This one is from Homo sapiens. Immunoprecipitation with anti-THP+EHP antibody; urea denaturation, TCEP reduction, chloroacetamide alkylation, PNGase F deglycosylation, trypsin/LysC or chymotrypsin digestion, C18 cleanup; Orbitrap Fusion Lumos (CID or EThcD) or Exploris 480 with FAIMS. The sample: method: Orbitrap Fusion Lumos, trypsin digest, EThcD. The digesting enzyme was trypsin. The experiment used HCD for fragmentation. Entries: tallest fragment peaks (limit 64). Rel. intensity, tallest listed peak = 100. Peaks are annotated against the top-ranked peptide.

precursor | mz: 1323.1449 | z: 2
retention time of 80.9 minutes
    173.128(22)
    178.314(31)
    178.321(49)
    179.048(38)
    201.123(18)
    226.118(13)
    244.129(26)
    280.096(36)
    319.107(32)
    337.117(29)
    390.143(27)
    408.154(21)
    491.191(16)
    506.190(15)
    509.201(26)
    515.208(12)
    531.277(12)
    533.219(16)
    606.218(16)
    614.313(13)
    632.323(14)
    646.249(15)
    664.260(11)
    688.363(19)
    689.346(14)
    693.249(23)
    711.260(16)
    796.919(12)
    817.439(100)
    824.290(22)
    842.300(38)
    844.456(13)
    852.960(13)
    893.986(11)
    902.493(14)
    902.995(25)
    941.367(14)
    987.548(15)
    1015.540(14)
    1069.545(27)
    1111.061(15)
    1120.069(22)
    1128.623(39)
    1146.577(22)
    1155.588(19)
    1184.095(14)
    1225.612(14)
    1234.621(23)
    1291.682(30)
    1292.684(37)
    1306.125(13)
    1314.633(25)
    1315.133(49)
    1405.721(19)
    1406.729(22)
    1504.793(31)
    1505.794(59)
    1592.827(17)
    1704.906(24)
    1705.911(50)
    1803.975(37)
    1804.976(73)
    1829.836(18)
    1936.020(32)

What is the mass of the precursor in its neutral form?
From (m/z − 1.00728) × 2 we get 2644.275 Da.

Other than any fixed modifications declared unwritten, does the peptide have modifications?
Yes. Modification entry: carbamidomethylation on C25.

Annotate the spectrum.
179.048 y1 +C[+57.0215]; 280.096 y2 +T; 337.117 y3 +G; 408.154 y4 +A; 509.201 y5 +T; 711.260 y7 +SD; 842.300 y8 +M; 941.367 y9 +V; 201.123 b2 +TV; 531.277 b5 +DKS; 632.323 b6 +T; 689.346 b7 +G; 817.439 b8 +K; 1015.540 b10 +PT; 1128.623 b11 +L; 1291.682 b12 +Y; 1405.721 b13 +N; 1504.793 b14 +V; 1704.906 b16 +SL; 852.960 b16++; 1803.975 b17 +V; 902.493 b17++; 319.107 y3-H2O; 390.143 y4-H2O; 491.191 y5-H2O; 606.218 y6-H2O; 693.249 y7-H2O; 824.290 y8-H2O; 614.313 b6-H2O; 893.986 b17-NH3++; 1111.061 b21-NH3++; 1146.577 b22-NH3++; 1225.612 b24-NH3++; 173.128 a2; 987.548 a10; 1314.633 precursor-NH3++; 244.129 int. DK; 688.363 int. PTLYNV; 902.995 b17++ M+1; 1292.684 b12 M+1; 1315.133 precursor-NH3++ M+1; 1406.729 b13 M+1; 1804.976 b17 M+1

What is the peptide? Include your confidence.
TVDKSTGKPTLYNVSLVMSDTAGTC[+57.0215] (0.99)

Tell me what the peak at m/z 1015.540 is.
The annotation at m/z 1015.540 is b10, which stands for the first 10 residues (TVDKSTGKPT), charge 1+.